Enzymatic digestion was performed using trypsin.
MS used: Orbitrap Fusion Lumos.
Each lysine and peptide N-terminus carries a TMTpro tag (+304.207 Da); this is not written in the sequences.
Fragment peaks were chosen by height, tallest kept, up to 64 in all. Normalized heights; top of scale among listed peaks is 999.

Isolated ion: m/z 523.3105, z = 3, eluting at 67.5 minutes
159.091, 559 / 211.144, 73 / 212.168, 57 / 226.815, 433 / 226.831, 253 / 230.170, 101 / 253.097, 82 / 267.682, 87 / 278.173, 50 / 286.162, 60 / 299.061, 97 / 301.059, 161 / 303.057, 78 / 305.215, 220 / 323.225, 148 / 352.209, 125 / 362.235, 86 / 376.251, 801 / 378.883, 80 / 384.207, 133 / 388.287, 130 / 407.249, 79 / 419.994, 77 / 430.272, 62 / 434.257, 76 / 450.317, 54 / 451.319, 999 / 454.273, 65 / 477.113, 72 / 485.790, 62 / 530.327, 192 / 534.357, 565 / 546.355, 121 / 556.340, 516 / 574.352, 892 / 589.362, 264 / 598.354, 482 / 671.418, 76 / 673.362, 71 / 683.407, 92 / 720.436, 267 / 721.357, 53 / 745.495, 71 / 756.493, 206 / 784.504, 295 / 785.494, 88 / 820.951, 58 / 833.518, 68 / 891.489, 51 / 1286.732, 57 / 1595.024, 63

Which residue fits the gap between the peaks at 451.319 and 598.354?
The gap comes to 147.035. The residue that fits is methionine (M) with oxidation, residue mass 147.035.

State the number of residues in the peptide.
Residues: 8.

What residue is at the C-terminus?
Lysine (K)

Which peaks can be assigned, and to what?
- 451.319: y1
- 574.352: b3
- 376.251: b1
- 534.357: y2-CH4SO
- 159.091: Imm-W
- 556.340: b3-H2O
- 598.354: y2
- 720.436: y3-CH4SO
- 305.215: whole tag
- 384.207: y3-NH3++
- 546.355: a3
- 211.144: internal PL
- 833.518: y4-CH4SO

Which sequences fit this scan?
APTPLWM[+15.9949]K, probability 0.99

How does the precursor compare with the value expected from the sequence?
Calculated m/z: 523.3102; error: +0.5 ppm.